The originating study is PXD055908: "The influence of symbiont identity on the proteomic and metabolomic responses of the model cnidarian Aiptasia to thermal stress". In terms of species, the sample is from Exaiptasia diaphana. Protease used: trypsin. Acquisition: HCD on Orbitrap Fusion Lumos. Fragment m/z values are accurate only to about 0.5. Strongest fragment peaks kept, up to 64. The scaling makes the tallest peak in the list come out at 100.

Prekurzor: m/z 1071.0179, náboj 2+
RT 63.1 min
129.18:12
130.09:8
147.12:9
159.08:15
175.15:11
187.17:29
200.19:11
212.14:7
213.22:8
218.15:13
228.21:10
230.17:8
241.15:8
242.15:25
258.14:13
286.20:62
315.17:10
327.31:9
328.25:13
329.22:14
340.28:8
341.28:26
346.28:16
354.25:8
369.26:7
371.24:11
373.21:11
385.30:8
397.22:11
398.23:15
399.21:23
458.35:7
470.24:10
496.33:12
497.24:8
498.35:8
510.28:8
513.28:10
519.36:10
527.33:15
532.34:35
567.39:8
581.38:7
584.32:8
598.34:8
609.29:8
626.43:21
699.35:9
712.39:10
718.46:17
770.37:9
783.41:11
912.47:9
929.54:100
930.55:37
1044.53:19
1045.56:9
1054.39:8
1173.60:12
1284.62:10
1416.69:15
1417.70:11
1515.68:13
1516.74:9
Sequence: GEVLQVVDQEDPNWWQAK
Posterior probability: 99%
Modifications: none
Elemental formula: C96H141N25O31
Calculated monoisotopic mass: 2140.0225 Da
Precursor error: -0.6 ppm
Explained intensity: 63%
Precursor neutral mass: 2140.021 Da
Residues the ladder does not order: G1-E2, D8-Q9, P12-N13
Annotation: 129.18 -> y1-H2O; 147.12 -> y1; 187.17 -> b2; 200.19 -> y2-H2O; 218.15 -> y2; 258.14 -> a3; 286.20 -> b3; 328.25 -> y3-H2O; 329.22 -> y3-NH3; 346.28 -> y3; 371.24 -> a4; 399.21 -> b4; 510.28 -> b5-NH3; 527.33 -> b5; 532.34 -> y4; 598.34 -> a6; 609.29 -> b6-NH3; 626.43 -> b6; 718.46 -> y5; 912.47 -> y7-NH3; 929.54 -> y7; 930.55 -> y7 isotope; 1044.53 -> y8; 1045.56 -> y8 isotope; 1173.60 -> y9; 1284.62 -> y10-NH3; 1416.69 -> y11; 1417.70 -> y11 isotope; 1515.68 -> y12; 1516.74 -> y12 isotope